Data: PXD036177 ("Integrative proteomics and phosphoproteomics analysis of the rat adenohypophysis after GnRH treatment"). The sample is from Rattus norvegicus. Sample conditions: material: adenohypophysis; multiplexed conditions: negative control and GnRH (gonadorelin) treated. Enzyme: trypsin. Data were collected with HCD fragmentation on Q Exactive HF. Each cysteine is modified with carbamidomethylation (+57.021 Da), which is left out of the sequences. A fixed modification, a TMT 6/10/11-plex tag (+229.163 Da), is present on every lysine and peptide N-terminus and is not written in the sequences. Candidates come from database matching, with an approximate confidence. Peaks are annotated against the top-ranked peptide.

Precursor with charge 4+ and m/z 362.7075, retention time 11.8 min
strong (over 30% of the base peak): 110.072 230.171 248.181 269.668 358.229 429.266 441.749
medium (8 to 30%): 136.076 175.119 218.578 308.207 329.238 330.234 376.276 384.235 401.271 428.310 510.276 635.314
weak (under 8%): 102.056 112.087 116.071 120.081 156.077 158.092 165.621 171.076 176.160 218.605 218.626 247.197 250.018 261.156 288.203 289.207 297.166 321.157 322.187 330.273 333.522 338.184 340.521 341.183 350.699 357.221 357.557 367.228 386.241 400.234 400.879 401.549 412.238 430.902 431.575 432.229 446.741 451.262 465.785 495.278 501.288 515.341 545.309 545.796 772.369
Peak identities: 112.087 -> Imm-R-17, 136.076 -> Imm-Y, 158.092 -> y1-17, 175.119 -> y1, 230.171 -> cleaved tag, 322.187 -> y6(2+), 330.234 -> a1, 340.521 -> y9(3+), 350.699 -> y7(2+), 358.229 -> b1, 400.234 -> y4, 401.271 -> a2, 412.238 -> b2-17, 429.266 -> b2, 432.229 -> y8(2+), 510.276 -> y9(2+), 545.796 -> y10(2+)
Proposed sequence: QARYGRSAGPR [high]
Modified residues: only the fixed ones | Formula: C58[13C]4H103N22[15N]O17 | Error: +0.1 ppm | Bonds covered: 7 of 10 | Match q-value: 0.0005 | Species: Rattus norvegicus | Order not shown by the fragments: R6-S7, A8-P10